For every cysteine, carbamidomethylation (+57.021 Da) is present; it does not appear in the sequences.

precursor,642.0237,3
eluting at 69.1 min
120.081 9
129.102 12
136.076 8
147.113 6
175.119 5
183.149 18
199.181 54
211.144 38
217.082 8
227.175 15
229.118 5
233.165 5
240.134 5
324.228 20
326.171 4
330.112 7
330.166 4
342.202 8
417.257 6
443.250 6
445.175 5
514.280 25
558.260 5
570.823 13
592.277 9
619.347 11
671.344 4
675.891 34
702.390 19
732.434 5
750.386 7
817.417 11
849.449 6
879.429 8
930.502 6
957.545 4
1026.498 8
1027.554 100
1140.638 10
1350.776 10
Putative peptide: LIDTMPLLPLDGIDNKR - 99%
Modified residues: none; Monoisotopic mass: 1923.0499 Da; Precursor error: -0.3 ppm; Backbone bonds with an ion: 12 of 16; Species: Sulfurospirillum multivorans; Observed mass: 1923.049 Da; Order not shown by the fragments: G12-D14, N15-K16
Matched peaks:
120.081 9 = none
129.102 12 = none
136.076 8 = none
147.113 6 = none
175.119 5 = y1
183.149 18 = internal-PL-28
199.181 54 = a2
211.144 38 = internal-PL
217.082 8 = internal-DT
227.175 15 = b2
229.118 5 = internal-ID
233.165 5 = none
240.134 5 = none
324.228 20 = internal-PLL
326.171 4 = internal-PLD
330.112 7 = none
330.166 4 = internal-IDT
342.202 8 = b3
417.257 6 = y3
443.250 6 = b4
445.175 5 = internal-DTMP
514.280 25 = y9^2
558.260 5 = none
570.823 13 = y10^2
592.277 9 = none
619.347 11 = none
671.344 4 = b6
675.891 34 = y12^2
702.390 19 = y6
732.434 5 = none
750.386 7 = none
817.417 11 = y7
849.449 6 = y15^2
879.429 8 = none
930.502 6 = y8
957.545 4 = none
1026.498 8 = none
1027.554 100 = y9
1140.638 10 = y10
1350.776 10 = y12

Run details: The study covers Sulfurospirillum multivorans and Sulfurospirillum cavolei NBRC 109482. Sample details: material: cells; extract: crude extract, short SDS gel cleanup. For digestion, trypsin was used. Setup: Orbitrap Fusion, HCD.